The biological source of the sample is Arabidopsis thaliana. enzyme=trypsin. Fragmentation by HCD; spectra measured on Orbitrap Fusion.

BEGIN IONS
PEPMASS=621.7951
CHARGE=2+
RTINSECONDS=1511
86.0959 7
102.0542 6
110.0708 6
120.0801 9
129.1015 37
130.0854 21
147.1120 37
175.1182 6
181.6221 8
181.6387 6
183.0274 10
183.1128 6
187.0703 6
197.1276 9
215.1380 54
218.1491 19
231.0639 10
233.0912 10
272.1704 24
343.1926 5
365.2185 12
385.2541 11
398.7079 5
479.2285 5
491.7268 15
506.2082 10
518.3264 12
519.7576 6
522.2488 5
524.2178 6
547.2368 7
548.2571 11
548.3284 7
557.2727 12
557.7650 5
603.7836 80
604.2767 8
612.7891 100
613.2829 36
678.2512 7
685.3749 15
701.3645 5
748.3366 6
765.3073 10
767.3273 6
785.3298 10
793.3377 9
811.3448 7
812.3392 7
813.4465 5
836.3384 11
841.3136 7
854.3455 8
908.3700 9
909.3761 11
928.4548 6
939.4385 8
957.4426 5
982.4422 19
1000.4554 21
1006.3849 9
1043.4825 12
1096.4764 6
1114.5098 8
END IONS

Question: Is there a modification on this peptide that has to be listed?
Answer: Modifications to report: none.

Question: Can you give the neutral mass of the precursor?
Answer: The value is 1241.576 Da, the product of (m/z − 1.00728) and 2.

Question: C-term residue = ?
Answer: Arginine, R.

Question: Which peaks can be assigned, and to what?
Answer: 175.1182 is y1 +R | 272.1704 is y2 +P | 385.2541 is y3 +I | 548.3284 is y4 +Y | 685.3749 is y5 +H | 343.1926 is y5++ | 813.4465 is y6 +Q | 928.4548 is y7 +D | 1043.4825 is y8 +D | 522.2488 is y8++ | 1114.5098 is y9 +A | 557.7650 is y9++ | 398.7079 is y6-NH3++ | 678.2512 is b6-NH3 | 841.3136 is b7-NH3 | 612.7891 is precursor-H2O++ | 613.2829 is precursor-NH3++ | 86.0959 is imm L/I | 110.0708 is imm H

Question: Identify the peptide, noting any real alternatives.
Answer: QADDQHYIPR [confident]

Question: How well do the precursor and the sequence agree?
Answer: Expected m/z 621.7967; deviation -2.6 ppm.

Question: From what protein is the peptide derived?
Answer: Tubulin gamma-2 chain (TUBG2, P38558), residues 54 to 63 (shared; other genes: 1).

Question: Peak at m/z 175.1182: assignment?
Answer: Peak at m/z 175.1182, assigned y1: the last residue (R), charge 1+.

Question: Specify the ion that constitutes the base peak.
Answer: That's precursor-H2O++ at m/z 612.7891, in other words the whole peptide after loss of water.